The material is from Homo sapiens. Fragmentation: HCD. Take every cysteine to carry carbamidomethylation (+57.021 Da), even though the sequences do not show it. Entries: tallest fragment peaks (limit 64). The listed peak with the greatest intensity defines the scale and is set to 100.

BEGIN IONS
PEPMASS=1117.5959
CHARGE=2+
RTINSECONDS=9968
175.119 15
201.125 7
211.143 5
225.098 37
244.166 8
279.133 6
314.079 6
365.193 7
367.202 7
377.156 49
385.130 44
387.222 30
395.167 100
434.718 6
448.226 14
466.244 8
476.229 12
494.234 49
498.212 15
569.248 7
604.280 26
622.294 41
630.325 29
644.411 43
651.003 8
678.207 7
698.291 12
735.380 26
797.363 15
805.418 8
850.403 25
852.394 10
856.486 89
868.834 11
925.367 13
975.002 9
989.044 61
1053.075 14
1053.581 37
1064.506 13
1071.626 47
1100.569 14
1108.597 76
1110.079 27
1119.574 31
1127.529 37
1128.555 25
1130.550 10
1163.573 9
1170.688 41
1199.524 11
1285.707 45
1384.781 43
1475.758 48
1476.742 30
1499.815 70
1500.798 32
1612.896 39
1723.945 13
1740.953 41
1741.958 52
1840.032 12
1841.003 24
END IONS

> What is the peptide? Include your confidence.
  EQHVQIDVDVSKPDLTAALR: 99%

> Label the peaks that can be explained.
175.12 -> y1, 365.19 -> internal QHV, 377.16 -> b3-H2O, 395.17 -> b3, 466.24 -> a4, 476.23 -> b4-H2O, 494.23 -> b4, 604.28 -> b5-H2O, 622.29 -> b5, 644.41 -> y6, 735.38 -> b6, 850.40 -> b7, 856.49 -> y8, 989.04 -> y18²⁺, 1053.08 -> y19²⁺, 1064.51 -> b9, 1071.63 -> y10, 1108.60 -> precursor-H2O²⁺, 1163.57 -> b10, 1170.69 -> y11, 1285.71 -> y12, 1384.78 -> y13, 1475.76 -> b13, 1499.82 -> y14, 1612.90 -> y15, 1723.95 -> y16-NH3, 1740.95 -> y16, 1741.96 -> y16 M+1, 1840.03 -> y17